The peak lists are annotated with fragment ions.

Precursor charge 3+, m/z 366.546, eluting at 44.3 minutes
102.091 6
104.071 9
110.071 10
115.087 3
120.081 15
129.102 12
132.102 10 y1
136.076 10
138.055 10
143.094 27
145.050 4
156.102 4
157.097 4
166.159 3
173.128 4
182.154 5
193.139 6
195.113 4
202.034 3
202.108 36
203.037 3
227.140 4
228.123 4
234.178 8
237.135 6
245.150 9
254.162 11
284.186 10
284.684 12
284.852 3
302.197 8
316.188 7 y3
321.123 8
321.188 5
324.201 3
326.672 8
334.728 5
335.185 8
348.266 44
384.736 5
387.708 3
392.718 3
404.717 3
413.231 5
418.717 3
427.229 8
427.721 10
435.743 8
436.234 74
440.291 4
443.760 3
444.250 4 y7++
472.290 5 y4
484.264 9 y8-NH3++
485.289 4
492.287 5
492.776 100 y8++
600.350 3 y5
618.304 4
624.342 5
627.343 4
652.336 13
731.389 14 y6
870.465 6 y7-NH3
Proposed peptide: LPRMQRPSL, probability 99%
PTMs: none | Elemental formula: C47H84N16O12S | Backbone bonds with an ion: 7 of 8 | Protein: WAS/WASL-interacting protein family member 2 (WIPF2, Q8TF74) | Residues: 148-156 | Organism: Homo sapiens | Measured neutral mass: 1096.616 Da

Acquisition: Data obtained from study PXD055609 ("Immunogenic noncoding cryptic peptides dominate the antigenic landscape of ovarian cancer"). The sample was prepared from Homo sapiens. Experimental condition: clinical group: metastatic ovarian cancer; extract: HLA class I immunopeptidome. No digest: the peptides were measured without adding a protease. The measurements used Orbitrap Eclipse as the mass spectrometer and HCD for fragmentation.